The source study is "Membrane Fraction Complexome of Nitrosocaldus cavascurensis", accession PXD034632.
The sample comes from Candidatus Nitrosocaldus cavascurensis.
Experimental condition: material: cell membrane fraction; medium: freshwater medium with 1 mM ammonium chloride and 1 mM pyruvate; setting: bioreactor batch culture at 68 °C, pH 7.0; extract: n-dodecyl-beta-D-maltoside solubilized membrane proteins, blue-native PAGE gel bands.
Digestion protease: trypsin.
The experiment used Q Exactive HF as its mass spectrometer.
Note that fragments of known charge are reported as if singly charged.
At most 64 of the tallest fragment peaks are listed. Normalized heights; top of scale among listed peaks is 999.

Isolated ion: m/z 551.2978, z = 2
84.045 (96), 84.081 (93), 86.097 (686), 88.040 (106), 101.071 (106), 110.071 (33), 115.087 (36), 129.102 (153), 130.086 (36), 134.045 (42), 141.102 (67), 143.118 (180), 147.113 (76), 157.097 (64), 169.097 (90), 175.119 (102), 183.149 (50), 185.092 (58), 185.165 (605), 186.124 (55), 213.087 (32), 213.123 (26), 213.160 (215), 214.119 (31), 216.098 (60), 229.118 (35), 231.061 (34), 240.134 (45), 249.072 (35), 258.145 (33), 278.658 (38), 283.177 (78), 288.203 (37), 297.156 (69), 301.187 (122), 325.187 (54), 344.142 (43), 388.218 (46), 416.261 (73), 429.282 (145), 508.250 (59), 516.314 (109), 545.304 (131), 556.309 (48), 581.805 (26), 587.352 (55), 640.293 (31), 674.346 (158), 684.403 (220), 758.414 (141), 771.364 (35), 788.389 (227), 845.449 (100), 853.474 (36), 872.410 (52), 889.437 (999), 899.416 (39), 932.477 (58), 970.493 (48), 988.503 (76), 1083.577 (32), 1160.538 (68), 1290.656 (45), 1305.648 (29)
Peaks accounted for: y1 = 175.12, y2 = 288.20, y3 = 416.26, y4 = 545.30, y5 = 674.35, y6 = 788.39, y7 = 889.44, y8 = 988.50, b2 = 213.16, y6-17 = 771.36, y7-17 = 872.41, y8-18 = 970.49, a2 = 185.17, TN internal = 216.10, imm. E-18 = 84.05, imm. L/I = 86.10, imm. Q = 101.07
Rank 1: LVTNEEQLR, 99%
Chemical formula: C46H80N14O17
Explained intensity: 54%
Backbone bonds with an ion: 8 of 8
Species: Candidatus Nitrosocaldus